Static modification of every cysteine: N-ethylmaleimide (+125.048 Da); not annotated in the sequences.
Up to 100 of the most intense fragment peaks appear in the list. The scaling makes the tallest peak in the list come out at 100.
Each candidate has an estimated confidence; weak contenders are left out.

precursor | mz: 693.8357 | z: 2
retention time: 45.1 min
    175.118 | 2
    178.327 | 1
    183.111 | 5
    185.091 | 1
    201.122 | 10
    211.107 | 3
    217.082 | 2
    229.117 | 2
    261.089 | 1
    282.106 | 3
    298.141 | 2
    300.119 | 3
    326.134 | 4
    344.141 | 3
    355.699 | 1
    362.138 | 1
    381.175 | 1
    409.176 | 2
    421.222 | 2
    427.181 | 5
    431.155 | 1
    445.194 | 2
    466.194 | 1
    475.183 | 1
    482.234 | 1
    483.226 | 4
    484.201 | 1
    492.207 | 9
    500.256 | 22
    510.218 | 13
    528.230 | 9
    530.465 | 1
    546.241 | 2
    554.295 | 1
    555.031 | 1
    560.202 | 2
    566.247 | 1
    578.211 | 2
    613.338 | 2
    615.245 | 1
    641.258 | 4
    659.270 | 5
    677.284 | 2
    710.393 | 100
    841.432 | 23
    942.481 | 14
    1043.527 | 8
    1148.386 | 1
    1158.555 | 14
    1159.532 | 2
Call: EVDTTMPLPNNR
Posterior probability: 99%
Mods: none
Error: -2.9 ppm
Intensity explained: 78%
Precursor neutral mass: 1385.657 Da
Labelled peaks:
| m/z | ion |
|---|---|
| 175.12 | y1+ |
| 201.12 | a2+ |
| 211.11 | b2-H2O+ |
| 217.08 | DT internal |
| 229.12 | b2+ |
| 326.13 | b3-H2O+ |
| 344.14 | b3+ |
| 355.70 | y6++ |
| 421.22 | y7++ |
| 427.18 | b4-H2O+ |
| 445.19 | b4+ |
| 483.23 | y4-NH3+ |
| 500.26 | y4+ |
| 528.23 | b5-H2O+ |
| 546.24 | b5+ |
| 613.34 | y5+ |
| 659.27 | b6-H2O+ |
| 677.28 | b6+ |
| 710.39 | y6+ |
| 841.43 | y7+ |
| 942.48 | y8+ |
| 1043.53 | y9+ |
| 1158.56 | y10+ |

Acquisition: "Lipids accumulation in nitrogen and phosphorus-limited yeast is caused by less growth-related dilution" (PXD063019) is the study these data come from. Species listed for the study: Yarrowia lipolytica and Rhodotorula toruloides. Proteolytic enzyme: trypsin. MS/MS fragmentation: HCD.